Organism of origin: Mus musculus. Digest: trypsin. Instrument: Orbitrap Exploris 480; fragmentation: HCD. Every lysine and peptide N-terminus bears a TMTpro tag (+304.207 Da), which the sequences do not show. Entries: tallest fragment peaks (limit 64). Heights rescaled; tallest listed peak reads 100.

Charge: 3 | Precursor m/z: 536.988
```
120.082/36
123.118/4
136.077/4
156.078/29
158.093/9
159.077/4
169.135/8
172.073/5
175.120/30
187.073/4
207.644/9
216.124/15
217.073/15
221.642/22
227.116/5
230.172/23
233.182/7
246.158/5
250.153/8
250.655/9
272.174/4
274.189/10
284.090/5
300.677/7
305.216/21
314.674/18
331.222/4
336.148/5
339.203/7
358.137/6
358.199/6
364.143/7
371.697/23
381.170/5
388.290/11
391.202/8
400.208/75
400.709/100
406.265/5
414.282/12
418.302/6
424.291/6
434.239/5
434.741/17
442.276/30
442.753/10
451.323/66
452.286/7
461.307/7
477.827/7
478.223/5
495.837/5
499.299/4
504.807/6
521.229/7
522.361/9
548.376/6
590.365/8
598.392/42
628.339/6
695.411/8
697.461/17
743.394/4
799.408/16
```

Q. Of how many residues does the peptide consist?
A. 9 residues.

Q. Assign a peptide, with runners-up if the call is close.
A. HGENGLVFK
Conf.: secure, 99%
Other contenders: none close

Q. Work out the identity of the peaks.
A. imm(F) 120.08, int. GE-CO 159.08, int. NG 172.07, int. GE 187.07, b1++ 221.64, b2++ 250.15, cleaved tag 305.22, b3++ 314.67, int. GENG 358.14, b4++ 371.70, b5-H2O++ 391.20, b5++ 400.21, a1 414.28, b1 442.28, y1 451.32, b2 499.30, y2 598.39, b3 628.34, y3 697.46, b5 799.41

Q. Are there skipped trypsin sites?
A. Missed sites: 0.

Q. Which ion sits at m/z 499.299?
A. m/z 499.299 represents b2, namely the first 2 residues (HG), charge 1+.